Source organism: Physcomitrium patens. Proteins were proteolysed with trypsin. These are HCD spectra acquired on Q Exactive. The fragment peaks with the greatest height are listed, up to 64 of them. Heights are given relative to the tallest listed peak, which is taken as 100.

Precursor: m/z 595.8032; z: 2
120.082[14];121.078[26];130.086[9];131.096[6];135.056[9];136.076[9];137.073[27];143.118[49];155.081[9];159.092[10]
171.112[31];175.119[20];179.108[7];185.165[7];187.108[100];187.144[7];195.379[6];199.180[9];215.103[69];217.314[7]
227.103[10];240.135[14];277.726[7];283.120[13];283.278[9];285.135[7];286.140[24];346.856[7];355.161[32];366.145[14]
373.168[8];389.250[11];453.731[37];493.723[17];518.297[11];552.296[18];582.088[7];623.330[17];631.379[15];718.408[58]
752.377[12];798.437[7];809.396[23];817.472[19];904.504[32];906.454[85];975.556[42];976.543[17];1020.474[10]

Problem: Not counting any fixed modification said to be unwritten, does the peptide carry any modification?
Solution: No, there is none to report.

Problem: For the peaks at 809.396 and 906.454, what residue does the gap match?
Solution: gap=97.058; residue=proline (P); residue mass=97.053

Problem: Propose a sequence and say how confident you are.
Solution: GLNPGEAFMVR 0.99

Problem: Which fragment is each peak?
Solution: y1 (175.12); y4 (552.30); y5 (623.33); y6 (752.38); y7 (809.40); y8 (906.45); y8(2+) (453.73); b2 (171.11); a2 (143.12); internal-PGEA (355.16); immonium F (120.08)

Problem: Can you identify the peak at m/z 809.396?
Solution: For m/z 809.396, the assignment is y7: the last 7 residues (GEAFMVR), charge 1+.

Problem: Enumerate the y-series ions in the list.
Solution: y1, y4, y5, y6, y7 and y8.

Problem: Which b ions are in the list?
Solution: b2.

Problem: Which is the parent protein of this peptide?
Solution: Carbonic anhydrase (LOC112286940, A0A7I4BP56), residues 140 to 150.